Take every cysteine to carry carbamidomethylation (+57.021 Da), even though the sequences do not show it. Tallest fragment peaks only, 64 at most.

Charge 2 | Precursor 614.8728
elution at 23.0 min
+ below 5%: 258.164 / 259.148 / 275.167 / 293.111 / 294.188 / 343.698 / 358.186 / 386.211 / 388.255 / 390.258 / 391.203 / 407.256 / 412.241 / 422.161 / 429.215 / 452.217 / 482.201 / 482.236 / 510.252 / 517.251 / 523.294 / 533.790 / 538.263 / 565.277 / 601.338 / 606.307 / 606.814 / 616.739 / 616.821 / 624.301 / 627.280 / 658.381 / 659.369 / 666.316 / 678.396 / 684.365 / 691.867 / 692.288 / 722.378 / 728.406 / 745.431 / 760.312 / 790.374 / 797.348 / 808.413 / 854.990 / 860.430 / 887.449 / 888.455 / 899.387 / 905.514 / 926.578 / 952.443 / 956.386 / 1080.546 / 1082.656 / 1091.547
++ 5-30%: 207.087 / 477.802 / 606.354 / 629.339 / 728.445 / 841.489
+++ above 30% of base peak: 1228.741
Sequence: GRGSVATVLIQK
Confidence in the match: highly likely, 90%
Other contenders: none
Molecular formula: C53H97N17O16 | Error: +0.9 ppm | Explained intensity: 48% | Cleavages seen: 5 of 11 | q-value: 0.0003 | Protein: Translation initiation factor IF-2 (infB, Q57AA0)
Assignments: 1228.74: precursor, 841.49: b9, 629.34: b7, 606.35: precursor-NH3++, 412.24: b9-H2O++, 728.41: b8, 601.34: a7, 275.17: y2, 358.19: b4, 388.26: y3

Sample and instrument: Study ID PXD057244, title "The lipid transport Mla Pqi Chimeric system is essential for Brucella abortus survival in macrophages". The biological source of the sample is Brucella abortus. Sample details: material: cell lysate; extract: Strep-tag affinity pull-down of MpcA (MagStrep XT beads). The digest was prepared with trypsin. Mass spectrometer: timsTOF Pro.